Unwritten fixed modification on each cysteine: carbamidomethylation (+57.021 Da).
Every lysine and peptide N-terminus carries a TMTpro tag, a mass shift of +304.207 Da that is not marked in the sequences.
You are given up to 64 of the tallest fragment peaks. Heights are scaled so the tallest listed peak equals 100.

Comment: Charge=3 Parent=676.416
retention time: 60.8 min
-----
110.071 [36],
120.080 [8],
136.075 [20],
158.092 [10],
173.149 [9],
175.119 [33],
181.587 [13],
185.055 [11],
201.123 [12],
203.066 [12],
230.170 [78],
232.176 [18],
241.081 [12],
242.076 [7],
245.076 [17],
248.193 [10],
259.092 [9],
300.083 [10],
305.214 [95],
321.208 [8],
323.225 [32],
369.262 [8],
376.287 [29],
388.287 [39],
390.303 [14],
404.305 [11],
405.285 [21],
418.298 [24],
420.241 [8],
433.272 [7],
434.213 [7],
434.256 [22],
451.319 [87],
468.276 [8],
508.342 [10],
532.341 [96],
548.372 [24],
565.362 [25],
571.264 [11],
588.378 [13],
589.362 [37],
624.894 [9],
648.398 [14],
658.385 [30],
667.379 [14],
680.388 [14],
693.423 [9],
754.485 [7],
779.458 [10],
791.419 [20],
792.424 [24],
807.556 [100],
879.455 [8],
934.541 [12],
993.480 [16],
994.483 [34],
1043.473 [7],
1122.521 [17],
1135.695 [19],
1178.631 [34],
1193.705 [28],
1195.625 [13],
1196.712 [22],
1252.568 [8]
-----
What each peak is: 451.32 = y1; 565.36 = y2; 680.39 = y3; 779.46 = y4; 369.26 = b1++; 1135.70 = b5; 624.89 = b6++; 305.21 = cleaved tag
Shortlist: {"KATPEIVDNK": "probable"}
Modifications: only the fixed ones
Calculated monoisotopic mass: 2026.2244 Da
Explained intensity: 19%
Backbone bonds with an ion: 6 of 9
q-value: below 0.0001
Organism: Mus musculus

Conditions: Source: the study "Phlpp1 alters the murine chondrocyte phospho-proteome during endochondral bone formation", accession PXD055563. In terms of species, the sample is from Mus musculus. Sample details: material: chondrocytes; extract: total protein (unenriched); fraction: 09. Proteolytic enzyme: trypsin. Spectra were acquired on Orbitrap Fusion Lumos.